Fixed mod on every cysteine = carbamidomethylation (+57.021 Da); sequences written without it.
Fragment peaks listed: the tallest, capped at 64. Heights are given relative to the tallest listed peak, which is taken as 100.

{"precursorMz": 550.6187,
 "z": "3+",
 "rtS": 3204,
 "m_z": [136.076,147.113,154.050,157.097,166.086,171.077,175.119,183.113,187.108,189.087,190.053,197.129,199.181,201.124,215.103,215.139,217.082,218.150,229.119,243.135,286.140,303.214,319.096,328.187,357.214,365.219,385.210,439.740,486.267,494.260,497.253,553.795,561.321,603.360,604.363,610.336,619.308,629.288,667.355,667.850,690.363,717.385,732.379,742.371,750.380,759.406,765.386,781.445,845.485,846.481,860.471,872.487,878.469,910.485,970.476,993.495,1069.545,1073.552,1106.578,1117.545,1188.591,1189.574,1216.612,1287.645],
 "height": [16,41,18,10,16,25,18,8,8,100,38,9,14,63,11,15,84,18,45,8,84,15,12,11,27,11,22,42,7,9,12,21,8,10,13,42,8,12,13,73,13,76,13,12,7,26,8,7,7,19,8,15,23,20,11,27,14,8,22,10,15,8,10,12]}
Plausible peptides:
#1 SEVDLLDIRDEFAK (almost certain, 99%)
PTMs: none; Chemical formula: C72H116N18O26; Mass error: +2.1 ppm; Share of listed intensity explained: 54%
Explained peaks: a2 = 189.087, b2 = 217.082, y12^2 = 717.385, y11^2 = 667.850, y2-NH3 = 201.124, int EV = 229.119, y10^2 = 610.336, y7^2 = 439.740, y1 = 147.113, y8 = 993.495, y7 = 878.469, y9 = 1106.578, y9^2 = 553.795, y2 = 218.150, y8^2 = 497.253, int VD = 215.103, y3 = 365.219, int VDL = 328.187, y4 = 494.260, int VD-CO = 187.108, y3^2 = 183.113, y7-H2O = 860.471, y6 = 765.386

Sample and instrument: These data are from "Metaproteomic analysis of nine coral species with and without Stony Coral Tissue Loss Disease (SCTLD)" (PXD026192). Recorded for this sample: organism: Meandrina meandrites; material: coral nubbin (tissue with skeleton). The digesting enzyme was trypsin. Measured on Orbitrap Fusion Lumos.